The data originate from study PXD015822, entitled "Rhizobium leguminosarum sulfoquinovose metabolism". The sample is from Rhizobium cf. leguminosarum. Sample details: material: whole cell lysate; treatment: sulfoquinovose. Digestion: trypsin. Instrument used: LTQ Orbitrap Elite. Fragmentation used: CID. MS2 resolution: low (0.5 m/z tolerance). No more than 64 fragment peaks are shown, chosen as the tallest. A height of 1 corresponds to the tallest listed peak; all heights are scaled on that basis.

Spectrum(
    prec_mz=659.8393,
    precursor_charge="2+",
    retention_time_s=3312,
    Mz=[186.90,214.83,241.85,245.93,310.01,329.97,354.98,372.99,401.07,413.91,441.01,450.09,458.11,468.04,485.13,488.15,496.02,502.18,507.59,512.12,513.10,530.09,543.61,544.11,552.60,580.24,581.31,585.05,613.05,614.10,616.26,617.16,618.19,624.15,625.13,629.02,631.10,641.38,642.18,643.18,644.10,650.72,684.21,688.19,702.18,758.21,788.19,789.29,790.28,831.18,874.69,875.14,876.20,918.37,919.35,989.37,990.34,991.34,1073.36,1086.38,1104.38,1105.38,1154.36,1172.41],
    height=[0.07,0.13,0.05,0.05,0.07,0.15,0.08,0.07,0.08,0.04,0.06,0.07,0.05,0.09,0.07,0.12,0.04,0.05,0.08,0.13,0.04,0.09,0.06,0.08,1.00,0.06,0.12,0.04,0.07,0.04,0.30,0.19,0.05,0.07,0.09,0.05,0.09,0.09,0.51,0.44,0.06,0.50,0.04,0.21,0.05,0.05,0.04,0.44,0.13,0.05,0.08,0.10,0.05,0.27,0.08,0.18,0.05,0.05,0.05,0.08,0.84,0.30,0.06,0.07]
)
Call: TLDAETAEEIVK
Assignment confidence: confident, 99%
Modified residues: none
Chemical formula: C56H95N13O23
Theoretical neutral mass: 1317.6664 Da
Backbone bonds with an ion: 9 of 11
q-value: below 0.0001
Precursor neutral mass: 1317.664 Da
Order taken from the database: T1-L2, E9-I10
What each peak is: {"245.93": "y2+ +VK", "488.15": "y4+ +EI", "617.16": "y5+ +E", "688.19": "y6+ +A", "789.29": "y7+ +T", "918.37": "y8+ +E", "989.37": "y9+ +A", "1104.38": "y10+ +D", "552.60": "y10++", "214.83": "b2+ +TL", "329.97": "b3+ +D", "401.07": "b4+ +A", "530.09": "b5+ +E", "631.10": "b6+ +T", "702.18": "b7+ +A", "831.18": "b8+ +E", "1073.36": "b10+ +EI", "1172.41": "b11+ +V", "1086.38": "y10-H2O+", "512.12": "b5-H2O+", "613.05": "b6-H2O+", "684.21": "b7-H2O+", "1154.36": "b11-H2O+", "186.90": "a2+", "372.99": "a4+", "502.18": "a5+", "650.72": "precursor-H2O++", "618.19": "y5+ 13C", "790.28": "y7+ 13C", "919.35": "y8+ 13C", "990.34": "y9+ 13C", "1105.38": "y10+ 13C"}